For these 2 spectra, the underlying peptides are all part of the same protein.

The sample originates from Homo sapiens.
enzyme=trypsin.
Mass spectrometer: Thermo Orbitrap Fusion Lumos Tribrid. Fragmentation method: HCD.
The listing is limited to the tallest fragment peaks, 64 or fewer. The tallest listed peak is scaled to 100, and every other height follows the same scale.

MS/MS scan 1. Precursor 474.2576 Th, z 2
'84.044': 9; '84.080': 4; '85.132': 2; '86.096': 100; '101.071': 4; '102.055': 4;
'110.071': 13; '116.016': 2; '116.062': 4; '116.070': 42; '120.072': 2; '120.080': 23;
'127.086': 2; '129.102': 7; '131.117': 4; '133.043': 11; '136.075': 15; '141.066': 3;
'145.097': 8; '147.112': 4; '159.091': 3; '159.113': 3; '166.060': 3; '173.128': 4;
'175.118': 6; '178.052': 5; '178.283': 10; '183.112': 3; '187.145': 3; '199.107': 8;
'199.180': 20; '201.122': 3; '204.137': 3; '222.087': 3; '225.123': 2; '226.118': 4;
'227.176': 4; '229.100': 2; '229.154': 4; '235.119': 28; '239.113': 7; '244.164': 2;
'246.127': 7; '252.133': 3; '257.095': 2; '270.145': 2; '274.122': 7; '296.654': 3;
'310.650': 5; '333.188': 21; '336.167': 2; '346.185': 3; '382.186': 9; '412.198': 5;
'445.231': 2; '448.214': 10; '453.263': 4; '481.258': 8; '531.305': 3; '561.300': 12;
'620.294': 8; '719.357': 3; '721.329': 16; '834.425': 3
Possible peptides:
* THPHFVIP, probability 90%
Peak labels:
'84.044': 9 (?); '84.080': 4 (?); '85.132': 2 (?); '86.096': 100 (immonium L/I); '101.071': 4 (?); '102.055': 4 (?);
'110.071': 13 (immonium H); '116.016': 2 (?); '116.062': 4 (?); '116.070': 42 (y1); '120.072': 2 (?); '120.080': 23 (immonium F);
'127.086': 2 (?); '129.102': 7 (?); '131.117': 4 (?); '133.043': 11 (?); '136.075': 15 (?); '141.066': 3 (?);
'145.097': 8 (?); '147.112': 4 (?); '159.091': 3 (?); '159.113': 3 (?); '166.060': 3 (?); '173.128': 4 (?);
'175.118': 6 (?); '178.052': 5 (?); '178.283': 10 (?); '183.112': 3 (?); '187.145': 3 (?); '199.107': 8 (?);
'199.180': 20 (?); '201.122': 3 (?); '204.137': 3 (?); '222.087': 3 (?); '225.123': 2 (?); '226.118': 4 (?);
'227.176': 4 (?); '229.100': 2 (?); '229.154': 4 (y2); '235.119': 28 (?); '239.113': 7 (b2); '244.164': 2 (?);
'246.127': 7 (?); '252.133': 3 (?); '257.095': 2 (?); '270.145': 2 (?); '274.122': 7 (?); '296.654': 3 (?);
'310.650': 5 (b5 2+); '333.188': 21 (?); '336.167': 2 (b3); '346.185': 3 (?); '382.186': 9 (PHF internal); '412.198': 5 (?);
'445.231': 2 (?); '448.214': 10 (?); '453.263': 4 (?); '481.258': 8 (PHFV internal); '531.305': 3 (?); '561.300': 12 (?);
'620.294': 8 (b5); '719.357': 3 (b6); '721.329': 16 (?); '834.425': 3 (?)

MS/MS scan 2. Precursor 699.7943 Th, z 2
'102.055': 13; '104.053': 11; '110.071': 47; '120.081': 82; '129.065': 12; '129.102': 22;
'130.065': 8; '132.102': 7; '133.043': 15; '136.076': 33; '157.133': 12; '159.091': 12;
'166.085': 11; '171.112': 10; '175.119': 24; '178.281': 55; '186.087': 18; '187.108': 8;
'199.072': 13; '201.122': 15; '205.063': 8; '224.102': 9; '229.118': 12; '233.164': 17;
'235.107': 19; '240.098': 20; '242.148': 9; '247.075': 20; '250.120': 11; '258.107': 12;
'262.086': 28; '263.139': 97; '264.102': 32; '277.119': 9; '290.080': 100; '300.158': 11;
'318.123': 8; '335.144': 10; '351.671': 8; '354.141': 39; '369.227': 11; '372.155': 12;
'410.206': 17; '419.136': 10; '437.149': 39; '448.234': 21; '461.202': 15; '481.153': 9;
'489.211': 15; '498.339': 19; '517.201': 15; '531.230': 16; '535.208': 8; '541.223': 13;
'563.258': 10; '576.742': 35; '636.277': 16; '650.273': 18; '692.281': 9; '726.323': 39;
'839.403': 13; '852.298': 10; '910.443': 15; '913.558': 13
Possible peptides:
* EQNYSDDVLANM, probability 99%
Peak labels:
'102.055': 13 (a1); '104.053': 11 (immonium M); '110.071': 47 (?); '120.081': 82 (?); '129.065': 12 (?); '129.102': 22 (?);
'130.065': 8 (?); '132.102': 7 (?); '133.043': 15 (?); '136.076': 33 (immonium Y); '157.133': 12 (?); '159.091': 12 (?);
'166.085': 11 (?); '171.112': 10 (?); '175.119': 24 (?); '178.281': 55 (?); '186.087': 18 (?); '187.108': 8 (?);
'199.072': 13 (?); '201.122': 15 (?); '205.063': 8 (?); '224.102': 9 (?); '229.118': 12 (?); '233.164': 17 (?);
'235.107': 19 (?); '240.098': 20 (b2-H2O); '242.148': 9 (?); '247.075': 20 (y2-NH3); '250.120': 11 (?); '258.107': 12 (b2);
'262.086': 28 (?); '263.139': 97 (?); '264.102': 32 (y2); '277.119': 9 (?); '290.080': 100 (?); '300.158': 11 (?);
'318.123': 8 (?); '335.144': 10 (y3); '351.671': 8 (?); '354.141': 39 (b3-H2O); '369.227': 11 (?); '372.155': 12 (b3);
'410.206': 17 (?); '419.136': 10 (?); '437.149': 39 (?); '448.234': 21 (?); '461.202': 15 (?); '481.153': 9 (?);
'489.211': 15 (?); '498.339': 19 (?); '517.201': 15 (b4-H2O); '531.230': 16 (?); '535.208': 8 (b4); '541.223': 13 (?);
'563.258': 10 (?); '576.742': 35 (?); '636.277': 16 (?); '650.273': 18 (?); '692.281': 9 (?); '726.323': 39 (?);
'839.403': 13 (?); '852.298': 10 (b7); '910.443': 15 (?); '913.558': 13 (?)

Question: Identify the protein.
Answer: Amyloid-beta precursor protein (APP, P05067).

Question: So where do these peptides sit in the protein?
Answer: THPHFVIP (107-114), EQNYSDDVLANM (569-580).

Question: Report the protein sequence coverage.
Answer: The sequence coverage is 20 of 770 residues, equal to 3%.